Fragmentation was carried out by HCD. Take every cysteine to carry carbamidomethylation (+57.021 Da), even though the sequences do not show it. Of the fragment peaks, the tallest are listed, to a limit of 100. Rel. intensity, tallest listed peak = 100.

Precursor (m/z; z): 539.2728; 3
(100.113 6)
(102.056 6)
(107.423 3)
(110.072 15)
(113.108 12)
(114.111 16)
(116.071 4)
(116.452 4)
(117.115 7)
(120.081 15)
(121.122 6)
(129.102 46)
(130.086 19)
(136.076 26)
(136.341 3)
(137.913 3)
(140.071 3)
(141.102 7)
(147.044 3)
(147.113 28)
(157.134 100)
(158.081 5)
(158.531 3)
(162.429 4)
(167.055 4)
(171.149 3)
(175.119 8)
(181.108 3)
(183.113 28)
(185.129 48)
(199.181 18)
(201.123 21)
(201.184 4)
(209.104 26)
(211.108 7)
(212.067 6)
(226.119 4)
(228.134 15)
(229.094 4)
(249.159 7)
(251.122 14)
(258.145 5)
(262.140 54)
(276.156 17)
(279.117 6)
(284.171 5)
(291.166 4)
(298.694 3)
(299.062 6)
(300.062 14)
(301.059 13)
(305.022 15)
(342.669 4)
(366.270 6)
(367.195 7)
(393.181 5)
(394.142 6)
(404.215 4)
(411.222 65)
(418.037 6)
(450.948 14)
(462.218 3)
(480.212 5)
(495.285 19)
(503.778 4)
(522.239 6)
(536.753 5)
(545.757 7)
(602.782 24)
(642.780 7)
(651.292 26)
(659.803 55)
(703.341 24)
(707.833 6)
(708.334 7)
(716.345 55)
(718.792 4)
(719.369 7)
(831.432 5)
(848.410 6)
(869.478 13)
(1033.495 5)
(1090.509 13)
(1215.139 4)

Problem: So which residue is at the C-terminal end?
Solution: Lysine, K.

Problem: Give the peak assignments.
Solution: 102.056 -> imm. E; 129.102 -> y1-H2O+; 130.086 -> y1-NH3+; 147.113 -> y1+; 157.134 -> a2+; 185.129 -> b2+; 258.145 -> y2-H2O+; 276.156 -> y2+; 404.215 -> y3+; 536.753 -> y10-H2O++; 545.757 -> y10++; 602.782 -> y11++; 651.292 -> y12-NH3++; 659.803 -> y12++; 703.341 -> y6+; 707.833 -> y13-NH3++; 708.334 -> y13-NH3++ 13C; 716.345 -> y13++; 831.432 -> y7+; 1033.495 -> y9+; 1090.509 -> y10+

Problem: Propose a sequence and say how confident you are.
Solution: ALINNGSDKGNQQEK (0.99)

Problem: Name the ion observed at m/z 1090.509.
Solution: m/z 1090.509, ion y10+, the last 10 residues (GSDKGNQQEK), charge 1+.

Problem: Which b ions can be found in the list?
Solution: b2.

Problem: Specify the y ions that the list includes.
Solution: y1, y2, y3, y6, y7, y9, y10, y11, y12 and y13.

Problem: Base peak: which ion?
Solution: m/z 157.134 is assigned as a2+, that is, the first 2 residues (AL), charge 1+, minus CO.